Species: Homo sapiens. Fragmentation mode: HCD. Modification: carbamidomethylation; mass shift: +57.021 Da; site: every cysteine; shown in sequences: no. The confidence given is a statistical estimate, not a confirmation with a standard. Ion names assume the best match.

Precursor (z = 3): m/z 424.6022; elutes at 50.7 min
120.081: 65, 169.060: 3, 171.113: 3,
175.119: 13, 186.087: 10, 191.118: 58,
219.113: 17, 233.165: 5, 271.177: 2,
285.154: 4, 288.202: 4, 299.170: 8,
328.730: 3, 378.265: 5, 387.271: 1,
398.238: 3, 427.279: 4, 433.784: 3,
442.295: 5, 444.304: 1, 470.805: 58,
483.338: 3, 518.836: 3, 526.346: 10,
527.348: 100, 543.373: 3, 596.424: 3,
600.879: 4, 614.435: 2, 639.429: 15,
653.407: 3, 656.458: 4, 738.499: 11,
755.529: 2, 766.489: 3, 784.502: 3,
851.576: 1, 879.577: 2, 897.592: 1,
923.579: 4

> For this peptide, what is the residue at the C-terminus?
The residue is leucine or isoleucine (L/I).

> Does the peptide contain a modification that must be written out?
No modification to report.

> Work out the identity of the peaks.
120.081 imm F, 171.113 internal LG, 186.087 internal GQ, 191.118 a2, 219.113 b2, 271.177 y2-NH3, 285.154 internal GQV, 288.202 y2, 299.170 internal LGQ, 328.730 y5 2+, 378.265 y6 2+, 398.238 internal LGQV, 427.279 y3-NH3, 433.784 y7-NH3 2+, 442.295 y7 2+, 444.304 y3, 470.805 y8 2+, 518.836 y9-NH3 2+, 526.346 y4-NH3, 527.348 y9 2+, 543.373 y4, 600.879 y10 2+, 639.429 y5-NH3, 656.458 y5, 738.499 y6-NH3, 755.529 y6, 923.579 y8-NH3

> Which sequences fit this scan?
1. AFLGQVLVRRL: 0.99

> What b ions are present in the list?
b2.

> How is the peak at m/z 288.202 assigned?
For m/z 288.202, the assignment is y2: the last 2 residues (RL), charge 1+.

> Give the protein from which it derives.
DNA-3-methyladenine glycosylase (MPG, P29372), residues 101 to 111.